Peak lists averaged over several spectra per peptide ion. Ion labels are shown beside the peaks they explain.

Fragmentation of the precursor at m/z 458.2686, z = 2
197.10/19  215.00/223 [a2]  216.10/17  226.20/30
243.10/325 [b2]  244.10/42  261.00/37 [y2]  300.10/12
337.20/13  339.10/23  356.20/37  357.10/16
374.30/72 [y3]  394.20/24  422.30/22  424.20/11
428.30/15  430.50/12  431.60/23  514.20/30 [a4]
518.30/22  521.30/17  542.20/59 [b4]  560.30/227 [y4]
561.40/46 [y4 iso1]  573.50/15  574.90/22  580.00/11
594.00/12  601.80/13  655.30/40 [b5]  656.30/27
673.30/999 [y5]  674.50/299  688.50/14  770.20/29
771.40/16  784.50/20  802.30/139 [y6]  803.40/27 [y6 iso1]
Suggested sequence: IELWLNK
Confidence: near certain, 99%
Other contenders: n/a
Chemical formula: C44H70N10O11 | Calculated mass: 914.5226 Da | Matched intensity: 73% | Bonds covered: 5 of 6 | Protein match: RNA cytidine acetyltransferase (nat10, P87115)

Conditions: The sample under study is from Schizosaccharomyces pombe. The fragments were produced by CID. Low-resolution MS/MS; allow 0.5 m/z on fragment masses.